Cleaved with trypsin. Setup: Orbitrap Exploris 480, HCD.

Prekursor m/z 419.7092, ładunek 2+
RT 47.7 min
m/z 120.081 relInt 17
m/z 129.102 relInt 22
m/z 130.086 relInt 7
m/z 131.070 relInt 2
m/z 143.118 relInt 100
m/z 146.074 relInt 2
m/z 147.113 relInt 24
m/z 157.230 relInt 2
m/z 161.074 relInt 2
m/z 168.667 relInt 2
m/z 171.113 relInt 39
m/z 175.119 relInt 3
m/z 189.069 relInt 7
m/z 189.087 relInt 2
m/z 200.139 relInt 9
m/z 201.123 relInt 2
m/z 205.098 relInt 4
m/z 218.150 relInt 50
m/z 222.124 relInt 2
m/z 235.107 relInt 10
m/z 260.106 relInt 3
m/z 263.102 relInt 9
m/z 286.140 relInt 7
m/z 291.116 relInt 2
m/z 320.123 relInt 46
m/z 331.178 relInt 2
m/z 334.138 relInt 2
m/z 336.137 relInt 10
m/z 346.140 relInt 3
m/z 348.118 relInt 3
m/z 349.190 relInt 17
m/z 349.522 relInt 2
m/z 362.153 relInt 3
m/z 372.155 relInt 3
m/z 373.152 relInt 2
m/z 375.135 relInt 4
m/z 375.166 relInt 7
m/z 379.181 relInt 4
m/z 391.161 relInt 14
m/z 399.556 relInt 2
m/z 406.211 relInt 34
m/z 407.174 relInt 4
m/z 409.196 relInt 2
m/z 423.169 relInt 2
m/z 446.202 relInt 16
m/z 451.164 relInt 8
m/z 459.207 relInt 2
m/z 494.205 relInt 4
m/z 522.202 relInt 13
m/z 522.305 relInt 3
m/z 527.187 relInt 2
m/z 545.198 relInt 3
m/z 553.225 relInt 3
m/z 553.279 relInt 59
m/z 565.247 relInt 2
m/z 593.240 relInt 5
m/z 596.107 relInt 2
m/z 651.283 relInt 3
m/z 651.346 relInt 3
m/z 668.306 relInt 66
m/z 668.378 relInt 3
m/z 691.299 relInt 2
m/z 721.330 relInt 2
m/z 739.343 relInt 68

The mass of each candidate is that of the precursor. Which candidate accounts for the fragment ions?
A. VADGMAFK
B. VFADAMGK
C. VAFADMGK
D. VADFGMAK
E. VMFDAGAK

The answer is D, VADFGMAK. b and y ions with a match: 6 for A, 3 for B, 4 for C, 9 for D and 3 for E.

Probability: 0.99
Ions assigned: [(120.08, "F immonium"), (129.10, "y1-H2O"), (130.09, "y1-NH3"), (143.12, "a2"), (147.11, "y1"), (161.07, "GM-CO internal"), (171.11, "b2"), (189.07, "GM internal"), (200.14, "y2-H2O"), (201.12, "y2-NH3"), (205.10, "FG internal"), (218.15, "y2"), (235.11, "DF-CO internal"), (260.11, "GMA internal"), (263.10, "DF internal"), (286.14, "b3"), (320.12, "DFG internal"), (331.18, "y3-H2O"), (334.14, "ADF internal"), (336.14, "FGM internal"), (349.19, "y3"), (391.16, "ADFG internal"), (406.21, "y4"), (407.17, "FGMA internal"), (451.16, "DFGM internal"), (553.28, "y5"), (651.28, "y6-NH3"), (668.31, "y6"), (721.33, "y7-H2O"), (739.34, "y7")]